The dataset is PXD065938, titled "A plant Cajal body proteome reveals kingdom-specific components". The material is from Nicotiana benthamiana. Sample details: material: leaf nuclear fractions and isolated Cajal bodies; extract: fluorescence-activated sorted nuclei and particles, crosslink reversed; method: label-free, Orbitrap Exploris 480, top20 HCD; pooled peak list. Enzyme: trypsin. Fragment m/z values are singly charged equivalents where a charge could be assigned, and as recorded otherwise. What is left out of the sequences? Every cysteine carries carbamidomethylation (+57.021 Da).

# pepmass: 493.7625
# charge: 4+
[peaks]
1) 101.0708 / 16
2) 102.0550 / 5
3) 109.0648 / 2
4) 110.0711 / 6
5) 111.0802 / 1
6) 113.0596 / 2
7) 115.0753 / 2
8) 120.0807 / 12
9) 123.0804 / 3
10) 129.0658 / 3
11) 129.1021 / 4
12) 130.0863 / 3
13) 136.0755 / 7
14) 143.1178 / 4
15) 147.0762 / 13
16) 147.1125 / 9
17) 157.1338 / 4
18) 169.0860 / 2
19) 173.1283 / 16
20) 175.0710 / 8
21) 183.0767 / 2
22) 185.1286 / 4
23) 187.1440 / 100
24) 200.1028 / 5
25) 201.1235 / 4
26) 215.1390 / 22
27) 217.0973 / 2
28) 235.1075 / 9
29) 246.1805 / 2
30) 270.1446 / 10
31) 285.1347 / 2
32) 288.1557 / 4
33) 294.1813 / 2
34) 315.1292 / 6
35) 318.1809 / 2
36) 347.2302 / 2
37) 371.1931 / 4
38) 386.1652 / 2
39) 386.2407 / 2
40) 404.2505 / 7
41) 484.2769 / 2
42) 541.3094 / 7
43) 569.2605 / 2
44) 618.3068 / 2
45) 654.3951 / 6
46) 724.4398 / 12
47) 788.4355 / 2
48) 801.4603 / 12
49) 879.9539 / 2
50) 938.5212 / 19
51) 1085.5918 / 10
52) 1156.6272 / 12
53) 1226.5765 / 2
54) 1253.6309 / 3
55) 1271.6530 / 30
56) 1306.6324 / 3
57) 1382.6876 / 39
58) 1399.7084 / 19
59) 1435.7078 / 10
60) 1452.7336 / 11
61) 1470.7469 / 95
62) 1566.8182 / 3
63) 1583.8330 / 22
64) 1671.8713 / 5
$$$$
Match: TLSSIAQDAFHFLHGTVK (prob. 99%)
Modified residues: none | Elemental formula: C90H138N24O26 | Calculated monoisotopic mass: 1971.0214 Da | Precursor mass error: -0.3 ppm | Intensity explained: 86% | Cleavages seen: 15 of 17 | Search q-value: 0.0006 | Observed mass: 1971.021 Da | Order taken from the database: T1-L2
Fragment matches:
mz,ion
101.0708,imm Q
110.0711,imm H
120.0807,imm F
129.1021,y1-H2O
130.0863,y1-NH3
147.0762,internal SS-CO
147.1125,y1
157.1338,internal IA-CO
173.1283,internal LS-CO
175.0710,internal SS
185.1286,internal IA
187.1440,a2
200.1028,internal AQ
201.1235,internal LS
215.1390,b2
246.1805,y2
270.1446,internal LSS-H2O
285.1347,internal FH
288.1557,internal LSS
315.1292,internal AQD
347.2302,y3
371.1931,b4-H2O
386.1652,internal AQDA
386.2407,y4-H2O
404.2505,y4
484.2769,b5-H2O
541.3094,y5
654.3951,y6
801.4603,y7
938.5212,y8
1085.5918,y9
1156.6272,y10
1271.6530,y11
1382.6876,y12-NH3
1399.7084,y12
1452.7336,y13-H2O
1470.7469,y13
1566.8182,y14-NH3
1583.8330,y14